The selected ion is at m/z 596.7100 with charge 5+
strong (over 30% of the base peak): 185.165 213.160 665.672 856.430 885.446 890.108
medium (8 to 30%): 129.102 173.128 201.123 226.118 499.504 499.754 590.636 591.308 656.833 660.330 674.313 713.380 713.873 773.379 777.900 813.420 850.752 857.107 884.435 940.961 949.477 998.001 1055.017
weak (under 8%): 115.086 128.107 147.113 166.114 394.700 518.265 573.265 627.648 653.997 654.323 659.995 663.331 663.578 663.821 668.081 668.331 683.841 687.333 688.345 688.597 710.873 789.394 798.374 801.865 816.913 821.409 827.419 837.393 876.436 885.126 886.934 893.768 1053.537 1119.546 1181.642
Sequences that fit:
1) VIVTSNKENPQGSAEIMKAYRESQTAK (confident)
Molecular formula: C126H211N37O44S | Calculated monoisotopic mass: 2978.5131 Da | Precursor error: +0.2 ppm | Backbone bonds with an ion: 18 of 26 | Observed mass: 2978.514 Da | Residues the ladder does not order: V1-I2, G12-S13, A19-R21, E22-A26
Labelled peaks: a2 = 185.165, y16++ = 885.446, b2 = 213.160, y18+++ = 665.672, y24+++ = 890.108, y23+++ = 856.430, y18++ = 998.001, y10++ = 591.308, y2-NH3 = 201.123, y1-H2O = 129.102, y14++ = 813.420, y16+++ = 590.636, y11++ = 656.833, b15++ = 777.900, internal PQ = 226.118, y19++ = 1055.017, b14++ = 713.380, y17-NH3++ = 940.961, y17++ = 949.477, y22+++ = 827.419, y9-H2O++ = 518.265, y16-H2O++ = 876.436, y20++ = 1119.546, y9 = 1053.537, y21+++ = 789.394, y10 = 1181.642, y1 = 147.113, y6 = 663.331

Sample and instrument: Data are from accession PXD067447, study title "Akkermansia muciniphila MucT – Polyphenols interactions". Biological source: Akkermansia muciniphila ATCC BAA-835. Sample conditions: strain: MucT (ATCC BAA-835); material: cells; medium: basal medium; treatment: vehicle control; time: 21 h. The peptides result from digestion with trypsin. Acquired on Orbitrap Exploris 480 with HCD.